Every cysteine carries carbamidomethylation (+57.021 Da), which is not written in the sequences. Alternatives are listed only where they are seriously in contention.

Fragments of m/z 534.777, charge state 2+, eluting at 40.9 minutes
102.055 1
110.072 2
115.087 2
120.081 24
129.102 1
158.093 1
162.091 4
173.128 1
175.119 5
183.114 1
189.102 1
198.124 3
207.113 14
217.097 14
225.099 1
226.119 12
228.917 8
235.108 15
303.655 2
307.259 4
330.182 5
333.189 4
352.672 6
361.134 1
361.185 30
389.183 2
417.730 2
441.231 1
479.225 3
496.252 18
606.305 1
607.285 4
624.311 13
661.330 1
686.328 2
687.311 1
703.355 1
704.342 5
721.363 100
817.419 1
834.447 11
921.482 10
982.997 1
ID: FSLPQYGTR (confidence 99%)
Mods: none | Matched intensity: 90% | Bonds covered: 7 of 8 | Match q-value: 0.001 | Precursor neutral mass: 1067.539 Da
Assignments: y1 175.119, y3 333.189, y4 496.252, y5 624.311, y6 721.363, y6^2+ 361.185, y7 834.447, y7^2+ 417.730, y8 921.482, b2 235.108, y1-17 158.093, y4-17 479.225, y5-18 606.305, y5-17 607.285, y5-18^2+ 303.655, y6-18 703.355, y6-17 704.342, y6-17^2+ 352.672, y7-17 817.419, b2-18 217.097, b3-18 330.182, a2 207.113, internal PQ-28 198.124, internal PQ 226.119, internal PQY 389.183, F immonium 120.081

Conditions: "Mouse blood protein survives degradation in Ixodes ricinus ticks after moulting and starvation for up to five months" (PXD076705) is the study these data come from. Source organism: Ixodes ricinus. Experimental condition: material: whole tick protein extract (pooled ticks). The digesting enzyme was trypsin. Instrument = Q Exactive HF; fragmentation = HCD.